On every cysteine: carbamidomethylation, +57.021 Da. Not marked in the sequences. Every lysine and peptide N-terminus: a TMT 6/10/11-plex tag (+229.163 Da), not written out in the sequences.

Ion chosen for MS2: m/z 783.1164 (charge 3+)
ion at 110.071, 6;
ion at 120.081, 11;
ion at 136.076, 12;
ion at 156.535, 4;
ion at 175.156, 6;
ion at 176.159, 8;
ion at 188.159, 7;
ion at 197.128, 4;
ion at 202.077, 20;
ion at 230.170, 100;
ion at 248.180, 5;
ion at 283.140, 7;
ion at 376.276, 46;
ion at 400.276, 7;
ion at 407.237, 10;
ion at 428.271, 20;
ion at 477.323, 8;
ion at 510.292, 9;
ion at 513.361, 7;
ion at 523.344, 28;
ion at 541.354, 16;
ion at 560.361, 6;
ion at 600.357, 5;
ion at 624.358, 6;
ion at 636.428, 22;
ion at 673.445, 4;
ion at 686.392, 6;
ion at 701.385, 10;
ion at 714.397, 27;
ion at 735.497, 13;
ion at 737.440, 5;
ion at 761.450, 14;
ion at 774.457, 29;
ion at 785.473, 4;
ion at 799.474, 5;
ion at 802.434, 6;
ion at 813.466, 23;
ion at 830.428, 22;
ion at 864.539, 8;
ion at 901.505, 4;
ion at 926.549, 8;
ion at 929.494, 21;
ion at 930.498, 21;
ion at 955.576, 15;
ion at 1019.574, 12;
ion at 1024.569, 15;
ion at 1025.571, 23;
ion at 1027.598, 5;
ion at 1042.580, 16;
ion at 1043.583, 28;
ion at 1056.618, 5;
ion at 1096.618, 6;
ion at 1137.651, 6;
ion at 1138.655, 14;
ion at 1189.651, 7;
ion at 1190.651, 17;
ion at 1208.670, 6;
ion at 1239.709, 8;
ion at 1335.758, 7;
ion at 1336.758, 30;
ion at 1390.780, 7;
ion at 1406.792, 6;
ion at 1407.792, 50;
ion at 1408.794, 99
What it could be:
- ALGENVLTSLTPGQLM[Oxidation]TK 0.70
- ALGQDVLTSLTPGQLM[Oxidation]TK 0.30
Precursor neutral mass: 2346.327 Da
What each peak is for the first candidate: 230.170 -> cleaved tag | 283.140 -> internal-PGQ | 376.276 -> y1 | 477.323 -> y2 | 510.292 -> y7^2 | 560.361 -> y3-64 | 600.357 -> b4 | 624.358 -> y3 | 673.445 -> y4-64 | 714.397 -> b5 | 737.440 -> y4 | 785.473 -> a6 | 813.466 -> b6 | 926.549 -> b7 | 930.498 -> y15-17^2 | 955.576 -> y7-64 | 1019.574 -> y7 | 1027.598 -> b8 | 1056.618 -> y8-64 | 1096.618 -> b9-18 | 1407.792 -> b12-18 | 1408.794 -> b12-17

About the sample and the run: Sample source (organism): Chryseobacterium sp. P567. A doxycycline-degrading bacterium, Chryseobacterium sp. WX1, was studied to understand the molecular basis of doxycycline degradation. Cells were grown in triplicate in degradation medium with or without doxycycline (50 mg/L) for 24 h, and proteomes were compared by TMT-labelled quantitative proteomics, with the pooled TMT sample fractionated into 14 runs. Protein cleavage by trypsin. Fragment spectra were generated by HCD and measured on Orbitrap Exploris 480.